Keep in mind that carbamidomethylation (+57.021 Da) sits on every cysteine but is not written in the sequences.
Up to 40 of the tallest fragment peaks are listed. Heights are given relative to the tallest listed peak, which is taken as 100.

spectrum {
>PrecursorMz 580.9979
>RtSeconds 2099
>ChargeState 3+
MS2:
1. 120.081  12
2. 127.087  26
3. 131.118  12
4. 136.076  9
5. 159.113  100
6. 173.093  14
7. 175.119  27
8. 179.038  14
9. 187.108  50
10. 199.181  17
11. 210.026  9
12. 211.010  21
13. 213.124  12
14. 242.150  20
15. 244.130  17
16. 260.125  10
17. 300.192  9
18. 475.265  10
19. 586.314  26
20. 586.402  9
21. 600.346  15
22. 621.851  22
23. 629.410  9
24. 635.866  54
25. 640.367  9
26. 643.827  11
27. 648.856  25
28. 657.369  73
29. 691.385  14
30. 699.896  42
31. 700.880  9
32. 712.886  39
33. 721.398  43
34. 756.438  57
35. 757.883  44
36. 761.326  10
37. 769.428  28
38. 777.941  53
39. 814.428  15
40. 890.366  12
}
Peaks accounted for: 175.119 = y1 +R; 629.410 = y5; 621.851 = y11++; 657.369 = y12++ +A; 721.398 = y13++ +Q; 777.941 = y14++ +L; 187.108 = b2 +SV; 300.192 = b3 +L; 648.856 = y12-NH3++; 712.886 = y13-NH3++; 769.428 = y14-NH3++; 159.113 = a2; 242.150 = LQ internal
Leading candidate: SVLQAVERGGDK[+43.0058]AVLR
Estimated confidence: long shot, 30%
Measured neutral mass: 1739.972 Da

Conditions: The origin of the sample is Candidatus Nitrospira inopinata. enzyme=trypsin. MS instrument: Q Exactive HF | fragmentation: HCD.